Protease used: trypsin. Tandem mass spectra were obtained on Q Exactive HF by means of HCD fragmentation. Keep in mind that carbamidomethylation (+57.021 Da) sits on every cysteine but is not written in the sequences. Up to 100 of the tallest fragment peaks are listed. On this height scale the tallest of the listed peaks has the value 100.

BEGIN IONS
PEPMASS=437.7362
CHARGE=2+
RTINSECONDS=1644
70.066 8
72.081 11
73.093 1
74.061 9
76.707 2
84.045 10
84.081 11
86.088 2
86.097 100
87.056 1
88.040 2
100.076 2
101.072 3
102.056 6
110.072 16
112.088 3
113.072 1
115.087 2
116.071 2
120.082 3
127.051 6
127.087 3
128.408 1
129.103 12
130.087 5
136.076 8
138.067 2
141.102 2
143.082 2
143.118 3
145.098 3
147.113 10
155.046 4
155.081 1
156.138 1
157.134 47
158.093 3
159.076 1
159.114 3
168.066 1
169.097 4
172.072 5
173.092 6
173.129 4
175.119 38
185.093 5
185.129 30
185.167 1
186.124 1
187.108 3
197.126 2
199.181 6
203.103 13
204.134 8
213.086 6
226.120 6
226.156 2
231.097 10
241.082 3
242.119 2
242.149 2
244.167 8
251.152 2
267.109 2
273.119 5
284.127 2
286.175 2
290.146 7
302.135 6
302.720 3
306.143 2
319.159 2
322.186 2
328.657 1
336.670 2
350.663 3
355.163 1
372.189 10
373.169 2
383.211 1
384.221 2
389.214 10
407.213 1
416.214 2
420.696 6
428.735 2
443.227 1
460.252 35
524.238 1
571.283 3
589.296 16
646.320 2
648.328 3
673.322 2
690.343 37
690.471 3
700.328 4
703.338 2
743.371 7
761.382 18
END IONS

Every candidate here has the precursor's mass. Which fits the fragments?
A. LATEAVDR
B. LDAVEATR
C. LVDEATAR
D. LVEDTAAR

Answer: A
Matched ions (b and y): 9 for A, 2 for B, 2 for C and 2 for D.

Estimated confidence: 99%
Identified fragments: 72.08 -> imm. V | 74.06 -> imm. T | 84.05 -> imm. E-H2O | 86.10 -> imm. L/I | 88.04 -> imm. D | 102.06 -> imm. E | 112.09 -> imm. R-NH3 | 145.10 -> internal-AT-CO | 155.08 -> internal-AT-H2O | 157.13 -> a2 | 158.09 -> y1-NH3 | 173.09 -> internal-AT | 175.12 -> y1 | 185.13 -> b2 | 203.10 -> internal-TE-CO | 213.09 -> internal-TE-H2O | 231.10 -> internal-TE | 273.12 -> y2-NH3 | 284.13 -> internal-ATE-H2O | 286.18 -> b3 | 290.15 -> y2 | 302.14 -> internal-ATE | 336.67 -> y6-H2O 2+ | 372.19 -> y3-NH3 | 373.17 -> internal-ATEA | 389.21 -> y3 | 428.74 -> p-H2O 2+ | 443.23 -> y4-NH3 | 460.25 -> y4 | 571.28 -> y5-H2O | 589.30 -> y5 | 673.32 -> y6-NH3 | 690.34 -> y6 | 743.37 -> y7-H2O | 761.38 -> y7